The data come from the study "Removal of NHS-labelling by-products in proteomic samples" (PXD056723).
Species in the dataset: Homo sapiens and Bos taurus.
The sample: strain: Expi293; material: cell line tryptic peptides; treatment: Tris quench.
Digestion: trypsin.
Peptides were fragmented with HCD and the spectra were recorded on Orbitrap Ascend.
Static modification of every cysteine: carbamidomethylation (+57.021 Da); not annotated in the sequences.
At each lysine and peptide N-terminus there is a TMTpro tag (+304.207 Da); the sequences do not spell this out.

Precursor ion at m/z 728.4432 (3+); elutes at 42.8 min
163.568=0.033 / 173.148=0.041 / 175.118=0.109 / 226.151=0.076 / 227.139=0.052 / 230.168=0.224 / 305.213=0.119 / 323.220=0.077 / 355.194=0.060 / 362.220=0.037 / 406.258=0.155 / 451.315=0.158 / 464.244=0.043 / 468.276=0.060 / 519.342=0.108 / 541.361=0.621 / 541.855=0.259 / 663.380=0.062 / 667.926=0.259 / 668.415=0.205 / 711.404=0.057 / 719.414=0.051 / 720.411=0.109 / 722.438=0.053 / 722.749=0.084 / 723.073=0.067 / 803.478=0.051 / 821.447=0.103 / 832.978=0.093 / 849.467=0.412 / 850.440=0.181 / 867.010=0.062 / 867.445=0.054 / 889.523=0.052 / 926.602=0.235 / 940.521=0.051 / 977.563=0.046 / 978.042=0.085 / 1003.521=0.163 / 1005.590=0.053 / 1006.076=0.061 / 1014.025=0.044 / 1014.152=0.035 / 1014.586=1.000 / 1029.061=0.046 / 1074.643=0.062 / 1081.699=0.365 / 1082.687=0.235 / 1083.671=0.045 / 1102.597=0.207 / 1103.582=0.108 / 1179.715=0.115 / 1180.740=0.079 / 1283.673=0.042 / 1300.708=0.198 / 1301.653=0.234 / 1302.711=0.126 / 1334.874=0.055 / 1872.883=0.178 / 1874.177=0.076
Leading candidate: TIGSGEPGVPTKK [very strong]
Precursor mass error: -3.0 ppm | Share of listed intensity explained: 41% | Bonds covered: 8 of 12 | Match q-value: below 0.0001 | Order not fixed by the main ion series: G3-G5, P7-G8, P10-T11
Peak labels: 541.361 -> y4^2, 849.467 -> b6, 1081.699 -> y4, 667.926 -> y7^2, 1102.597 -> b9, 1300.708 -> b11, 1003.521 -> b8, 451.315 -> y1, 406.258 -> b1, 305.213 -> tag ion, 720.411 -> b5, 519.342 -> b2, 832.978 -> y11^2, 722.749 -> p-17^3, 867.010 -> b12^2, 355.194 -> int GVPT, 1334.874 -> y7, 722.438 -> p-18^3, 889.523 -> y12^2